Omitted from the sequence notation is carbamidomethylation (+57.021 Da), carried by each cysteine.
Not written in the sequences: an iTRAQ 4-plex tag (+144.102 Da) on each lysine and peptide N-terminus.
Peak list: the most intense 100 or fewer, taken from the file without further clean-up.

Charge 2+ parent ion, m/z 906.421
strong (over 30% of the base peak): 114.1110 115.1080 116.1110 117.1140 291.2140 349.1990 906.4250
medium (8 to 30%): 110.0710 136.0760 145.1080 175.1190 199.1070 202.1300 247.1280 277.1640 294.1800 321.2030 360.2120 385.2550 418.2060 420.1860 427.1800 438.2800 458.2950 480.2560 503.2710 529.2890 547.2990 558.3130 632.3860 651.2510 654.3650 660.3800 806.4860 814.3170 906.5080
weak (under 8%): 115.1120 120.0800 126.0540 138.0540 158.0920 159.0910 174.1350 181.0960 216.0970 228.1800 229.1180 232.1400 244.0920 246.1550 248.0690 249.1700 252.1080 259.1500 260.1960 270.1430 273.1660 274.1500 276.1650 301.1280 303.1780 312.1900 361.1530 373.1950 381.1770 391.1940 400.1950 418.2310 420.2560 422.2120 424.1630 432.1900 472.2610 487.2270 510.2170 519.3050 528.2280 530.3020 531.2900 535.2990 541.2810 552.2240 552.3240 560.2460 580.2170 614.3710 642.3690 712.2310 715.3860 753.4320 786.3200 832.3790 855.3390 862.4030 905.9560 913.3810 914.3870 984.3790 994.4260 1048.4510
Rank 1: SADCYNEIYNFK [strong, 90%]
PTMs: only the fixed ones; Formula: C75[13C]6H118N18[15N]2O25S; Monoisotopic mass: 1810.8440 Da; Explained intensity: 42%; Bonds covered: 9 of 11; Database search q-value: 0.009; From protein: Transmembrane protein 87A (Tmem87a, Q8BXN9); Position in protein: 86-97; Protein's organism: Mus musculus; Measured neutral mass: 1810.827 Da
Explained peaks: 114.1110 tag reporter; 115.1080 tag reporter; 115.1120 tag reporter; 116.1110 tag reporter; 117.1140 tag reporter; 120.0800 Imm-F; 136.0760 Imm-Y; 145.1080 intact tag; 232.1400 b1; 291.2140 y1; 303.1780 b2; 400.1950 b3-H2O; 418.2060 b3; 438.2800 y2; 535.2990 y3-NH3; 552.3240 y3; 715.3860 y4; 855.3390 b6; 906.4250 precursor++; 984.3790 b7

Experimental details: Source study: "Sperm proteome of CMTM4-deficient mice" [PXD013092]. Species of origin: Mus musculus. Experimental condition: material: sperm; itraq mix: Cmtm4 knockout and wild type. Peptides were produced with trypsin as the protease. The peptides were measured on Q Exactive.